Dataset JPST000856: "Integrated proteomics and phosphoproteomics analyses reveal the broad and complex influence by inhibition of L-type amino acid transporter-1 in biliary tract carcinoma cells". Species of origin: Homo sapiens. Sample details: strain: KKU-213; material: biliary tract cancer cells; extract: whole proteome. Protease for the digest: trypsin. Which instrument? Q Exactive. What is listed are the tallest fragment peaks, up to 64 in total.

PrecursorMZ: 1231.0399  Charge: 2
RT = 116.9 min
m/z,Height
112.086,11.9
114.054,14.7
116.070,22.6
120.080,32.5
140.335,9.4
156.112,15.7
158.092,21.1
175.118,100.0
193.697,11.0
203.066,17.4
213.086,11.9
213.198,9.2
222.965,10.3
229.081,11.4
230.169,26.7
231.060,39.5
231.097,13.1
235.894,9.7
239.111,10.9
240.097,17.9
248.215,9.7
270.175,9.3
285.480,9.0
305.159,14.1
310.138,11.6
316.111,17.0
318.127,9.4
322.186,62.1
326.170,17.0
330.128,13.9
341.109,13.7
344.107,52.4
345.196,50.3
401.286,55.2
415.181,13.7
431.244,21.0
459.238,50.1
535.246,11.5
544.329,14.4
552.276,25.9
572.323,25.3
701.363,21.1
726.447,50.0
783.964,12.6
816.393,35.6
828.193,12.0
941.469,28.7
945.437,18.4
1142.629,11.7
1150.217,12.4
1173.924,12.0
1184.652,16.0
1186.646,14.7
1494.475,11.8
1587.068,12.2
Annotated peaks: immonium R-NH3 (112.09) | immonium F (120.08) | y1-NH3 (158.09) | y1 (175.12) | int. DD-CO (203.07) | int. ET-H2O (213.09) | whole tag (230.17) | int. DD (231.06) | int. ET (231.10) | y2-NH3 (305.16) | y2 (322.19) | b1 (345.20) | a2 (431.24) | b2 (459.24) | y4-NH3 (535.25) | a3 (544.33) | y4 (552.28) | b3 (572.32) | b4 (701.36) | b5 (816.39) | y7 (941.47) | b6 (945.44)
Best candidate: [TMT6plex]-DNLEDETEDDDLFETEFR, high, 99%
Theoretical neutral mass: 2460.0655 Da
Precursor error: -0.1 ppm
Matched intensity: 55%
Cleavages seen: 10 of 17
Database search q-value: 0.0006
From protein: 5'-3' exoribonuclease 1 (XRN1, Q8IZH2)
Residues whose order the peaks leave open: T7-D11, L12-E14, T15-E16